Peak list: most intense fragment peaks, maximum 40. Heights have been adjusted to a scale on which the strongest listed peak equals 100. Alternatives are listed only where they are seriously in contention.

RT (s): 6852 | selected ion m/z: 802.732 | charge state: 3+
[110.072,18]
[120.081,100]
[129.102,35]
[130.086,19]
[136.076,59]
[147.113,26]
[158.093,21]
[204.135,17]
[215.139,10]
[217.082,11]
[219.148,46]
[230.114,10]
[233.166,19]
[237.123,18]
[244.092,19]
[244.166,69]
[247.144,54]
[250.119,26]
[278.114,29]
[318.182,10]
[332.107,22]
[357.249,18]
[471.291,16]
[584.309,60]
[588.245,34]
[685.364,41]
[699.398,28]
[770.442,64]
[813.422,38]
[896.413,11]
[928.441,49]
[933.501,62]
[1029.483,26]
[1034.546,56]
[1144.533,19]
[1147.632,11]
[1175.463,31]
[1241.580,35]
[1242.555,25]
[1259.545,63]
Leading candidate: NAREITQDTN[Deamidated]DITYADLNLPK, probability 0.99
Mods: deamidation on N10
Elemental formula: C102H164N28O39
Cleavages seen: 15 of 20
Protein: Tyrosine-protein phosphatase non-receptor type substrate 1 (SIRPA, P78324)
Protein positions: 416-436
Order not shown by the fragments: N1-I5, D16-L17
Labelled peaks:
mz,ion
147.11,y1
244.17,y2
357.25,y3
471.29,y4
699.40,y6
770.44,y7
933.50,y8
1034.55,y9
1147.63,y10
584.31,b5
685.36,b6
813.42,b7
928.44,b8
1029.48,b9
1144.53,b10
1259.55,b11
129.10,y1-H2O
130.09,y1-NH3
158.09,a2
215.14,internal IT
217.08,internal DT
230.11,internal TQ
244.09,internal QD
332.11,internal DTN[Deamidated]
136.08,immonium Y

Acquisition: Organism: Homo sapiens. Digest: trypsin. The technique used to fragment the peptides was HCD.